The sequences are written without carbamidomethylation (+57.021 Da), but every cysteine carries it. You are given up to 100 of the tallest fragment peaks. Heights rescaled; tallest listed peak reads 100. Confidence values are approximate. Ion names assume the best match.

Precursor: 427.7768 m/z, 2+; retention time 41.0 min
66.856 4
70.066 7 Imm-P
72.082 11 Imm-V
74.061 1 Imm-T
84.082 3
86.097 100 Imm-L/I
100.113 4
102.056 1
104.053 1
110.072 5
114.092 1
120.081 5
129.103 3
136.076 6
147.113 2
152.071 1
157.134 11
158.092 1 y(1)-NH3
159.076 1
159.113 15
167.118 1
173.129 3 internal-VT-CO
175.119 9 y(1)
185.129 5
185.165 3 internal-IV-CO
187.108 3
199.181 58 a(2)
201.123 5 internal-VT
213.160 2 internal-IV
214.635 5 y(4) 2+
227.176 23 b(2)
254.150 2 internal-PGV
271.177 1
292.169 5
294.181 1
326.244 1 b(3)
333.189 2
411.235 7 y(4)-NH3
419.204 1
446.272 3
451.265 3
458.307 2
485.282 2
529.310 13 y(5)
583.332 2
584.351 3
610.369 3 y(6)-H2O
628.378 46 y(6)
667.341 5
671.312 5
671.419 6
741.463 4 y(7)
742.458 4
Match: LIVTPGVR
Assignment confidence: leaning, 80%
Alternatives: none found
Measured neutral mass: 853.539 Da

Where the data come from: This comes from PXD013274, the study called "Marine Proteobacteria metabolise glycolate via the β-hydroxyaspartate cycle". Organism(s): Paracoccus denitrificans PD1222. Mid-exponential cells in minimal medium with succinate or glycolate; SDS lysis with heat and sonication, TCEP reduction, iodoacetamide alkylation, SP3 cleanup, trypsin digestion, C18 desalting; LC-MS/MS on Q Exactive. Experimental condition: strain: PD1222; material: cells; time: mid-exponential phase; extract: SDS lysate, tryptic peptides (SP3). Enzyme: trypsin. Spectrometer: Q Exactive.